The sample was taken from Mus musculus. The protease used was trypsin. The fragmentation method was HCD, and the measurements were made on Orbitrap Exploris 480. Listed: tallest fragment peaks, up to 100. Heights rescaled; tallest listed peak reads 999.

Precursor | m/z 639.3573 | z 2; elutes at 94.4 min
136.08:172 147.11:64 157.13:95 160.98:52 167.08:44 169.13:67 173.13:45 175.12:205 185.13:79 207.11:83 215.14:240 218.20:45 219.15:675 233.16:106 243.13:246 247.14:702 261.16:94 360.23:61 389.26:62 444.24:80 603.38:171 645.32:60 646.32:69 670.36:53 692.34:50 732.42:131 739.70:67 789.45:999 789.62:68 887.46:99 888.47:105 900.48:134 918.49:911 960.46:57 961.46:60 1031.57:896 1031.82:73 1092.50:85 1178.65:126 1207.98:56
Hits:
1) VFLEGETITLR - 0.99
Modified residues: none
Elemental formula: C58H96N14O18
Calculated mass: 1276.7027 Da
Mass error: -2.1 ppm
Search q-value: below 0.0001
Precursor neutral mass: 1276.700 Da
Ion assignments:
y1 175.12
y3 389.26
y5 603.38
y6 732.42
y7 789.45
y8 918.49
y9 1031.57
y10 1178.65
b2 247.14
b3 360.23
y8-H2O 900.48
a2 219.15
int. TI 215.14
int. FL-CO 233.16
int. LE 243.13
int. FL 261.16